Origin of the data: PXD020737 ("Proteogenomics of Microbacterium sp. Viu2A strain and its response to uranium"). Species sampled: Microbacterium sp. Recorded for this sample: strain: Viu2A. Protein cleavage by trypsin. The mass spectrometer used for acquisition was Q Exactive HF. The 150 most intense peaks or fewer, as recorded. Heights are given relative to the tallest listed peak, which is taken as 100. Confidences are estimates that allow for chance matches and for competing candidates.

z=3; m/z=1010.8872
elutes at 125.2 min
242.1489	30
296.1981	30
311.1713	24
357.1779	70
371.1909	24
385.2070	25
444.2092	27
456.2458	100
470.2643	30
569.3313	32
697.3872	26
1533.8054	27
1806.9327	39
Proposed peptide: AVVDAIGAVQTGAGDRPVEPVVLQSIDIVAA [0.60]; or none of these [0.40]
Neutral mass: 3029.640 Da
Interpreted peaks: b4 at 385.2070, b5 at 456.2458, b6 at 569.3313, b8 at 697.3872, b19 at 1806.9327, y3-H2O at 242.1489, y5-H2O at 470.2643, int(PVV) at 296.1981, int(DAIG) at 357.1779, int(QSID) at 444.2092